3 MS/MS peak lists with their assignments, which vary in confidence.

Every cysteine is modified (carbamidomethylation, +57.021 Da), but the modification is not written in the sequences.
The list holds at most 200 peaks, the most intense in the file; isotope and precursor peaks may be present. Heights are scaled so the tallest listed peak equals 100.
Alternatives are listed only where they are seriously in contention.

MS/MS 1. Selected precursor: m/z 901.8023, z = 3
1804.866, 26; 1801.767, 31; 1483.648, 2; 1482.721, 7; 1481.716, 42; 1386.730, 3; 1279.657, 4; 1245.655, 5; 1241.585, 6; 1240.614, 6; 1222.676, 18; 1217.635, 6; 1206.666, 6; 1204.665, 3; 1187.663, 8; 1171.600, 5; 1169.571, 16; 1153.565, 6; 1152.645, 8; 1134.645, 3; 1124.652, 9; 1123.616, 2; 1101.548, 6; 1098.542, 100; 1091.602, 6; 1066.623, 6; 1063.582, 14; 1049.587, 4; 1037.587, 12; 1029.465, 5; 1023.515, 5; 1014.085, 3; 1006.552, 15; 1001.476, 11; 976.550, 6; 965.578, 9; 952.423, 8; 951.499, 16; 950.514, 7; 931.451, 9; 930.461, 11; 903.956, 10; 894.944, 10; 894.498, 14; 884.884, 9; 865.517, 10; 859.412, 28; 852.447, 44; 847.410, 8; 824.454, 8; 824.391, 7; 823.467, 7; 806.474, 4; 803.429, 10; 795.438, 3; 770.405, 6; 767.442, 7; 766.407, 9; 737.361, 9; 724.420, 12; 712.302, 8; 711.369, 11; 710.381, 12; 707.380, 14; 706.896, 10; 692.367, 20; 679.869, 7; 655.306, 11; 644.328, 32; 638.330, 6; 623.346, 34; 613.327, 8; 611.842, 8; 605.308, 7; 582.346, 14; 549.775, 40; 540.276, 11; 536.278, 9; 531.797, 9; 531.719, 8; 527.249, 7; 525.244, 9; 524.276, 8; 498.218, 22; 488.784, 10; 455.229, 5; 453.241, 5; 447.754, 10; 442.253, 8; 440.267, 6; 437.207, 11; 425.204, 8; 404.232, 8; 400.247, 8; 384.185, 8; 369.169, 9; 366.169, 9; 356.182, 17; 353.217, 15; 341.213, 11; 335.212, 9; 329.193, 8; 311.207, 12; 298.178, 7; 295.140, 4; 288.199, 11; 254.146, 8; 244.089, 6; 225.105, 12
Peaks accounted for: no ion series assigned
Plausible peptides: unassigned
Observed mass: 2702.385 Da

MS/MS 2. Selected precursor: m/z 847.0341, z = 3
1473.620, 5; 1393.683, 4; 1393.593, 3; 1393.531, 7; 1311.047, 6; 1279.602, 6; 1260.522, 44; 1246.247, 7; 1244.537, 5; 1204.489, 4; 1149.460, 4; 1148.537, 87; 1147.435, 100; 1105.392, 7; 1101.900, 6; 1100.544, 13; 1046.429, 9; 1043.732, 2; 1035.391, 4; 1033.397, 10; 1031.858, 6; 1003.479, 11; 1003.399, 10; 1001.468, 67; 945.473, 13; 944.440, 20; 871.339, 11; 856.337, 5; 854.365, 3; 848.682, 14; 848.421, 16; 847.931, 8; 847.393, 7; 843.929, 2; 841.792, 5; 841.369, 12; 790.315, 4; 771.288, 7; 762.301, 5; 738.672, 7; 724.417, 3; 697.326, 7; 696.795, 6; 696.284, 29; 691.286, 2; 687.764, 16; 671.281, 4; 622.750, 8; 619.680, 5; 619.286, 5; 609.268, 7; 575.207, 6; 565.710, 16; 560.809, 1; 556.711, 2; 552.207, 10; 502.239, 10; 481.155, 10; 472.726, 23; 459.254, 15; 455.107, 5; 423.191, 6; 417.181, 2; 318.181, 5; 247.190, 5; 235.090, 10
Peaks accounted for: no ion series assigned
Plausible peptides: no confident match
Observed mass: 2538.080 Da

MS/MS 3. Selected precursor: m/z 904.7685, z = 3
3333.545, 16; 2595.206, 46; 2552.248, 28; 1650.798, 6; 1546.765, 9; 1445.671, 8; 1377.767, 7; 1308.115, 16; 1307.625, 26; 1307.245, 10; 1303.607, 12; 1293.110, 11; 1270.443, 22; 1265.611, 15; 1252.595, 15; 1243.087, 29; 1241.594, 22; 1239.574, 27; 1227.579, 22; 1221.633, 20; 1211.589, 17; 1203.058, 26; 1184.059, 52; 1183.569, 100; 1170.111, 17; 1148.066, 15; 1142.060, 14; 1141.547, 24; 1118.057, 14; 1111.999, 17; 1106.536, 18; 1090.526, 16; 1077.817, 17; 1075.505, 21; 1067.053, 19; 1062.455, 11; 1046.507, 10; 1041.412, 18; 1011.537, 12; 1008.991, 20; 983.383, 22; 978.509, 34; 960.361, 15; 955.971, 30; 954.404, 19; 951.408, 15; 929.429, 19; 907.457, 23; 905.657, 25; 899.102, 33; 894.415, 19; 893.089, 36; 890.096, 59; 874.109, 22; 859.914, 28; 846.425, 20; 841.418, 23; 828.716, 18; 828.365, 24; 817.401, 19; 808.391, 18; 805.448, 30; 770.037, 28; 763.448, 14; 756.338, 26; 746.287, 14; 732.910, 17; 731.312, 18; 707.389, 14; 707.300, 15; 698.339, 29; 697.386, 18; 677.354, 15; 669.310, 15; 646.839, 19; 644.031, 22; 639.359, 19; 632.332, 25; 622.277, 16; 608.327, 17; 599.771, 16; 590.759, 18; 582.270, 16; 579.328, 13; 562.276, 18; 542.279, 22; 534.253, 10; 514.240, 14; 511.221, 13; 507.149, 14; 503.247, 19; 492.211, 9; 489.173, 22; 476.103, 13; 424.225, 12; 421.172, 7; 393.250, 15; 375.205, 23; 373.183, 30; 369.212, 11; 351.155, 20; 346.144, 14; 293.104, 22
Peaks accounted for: no ion series assigned
Plausible peptides: no reliable match
Observed mass: 2711.284 Da

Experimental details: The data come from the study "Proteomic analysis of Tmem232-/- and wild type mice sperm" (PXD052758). The sample material stems from Mus musculus. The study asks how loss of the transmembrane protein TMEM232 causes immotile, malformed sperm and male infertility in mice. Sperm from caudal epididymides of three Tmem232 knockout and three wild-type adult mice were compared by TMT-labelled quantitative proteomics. The proteins had been digested by trypsin. For these measurements the instrument was timsTOF Pro. Fragment peaks have been charge-reduced to 1+ wherever their charge could be determined.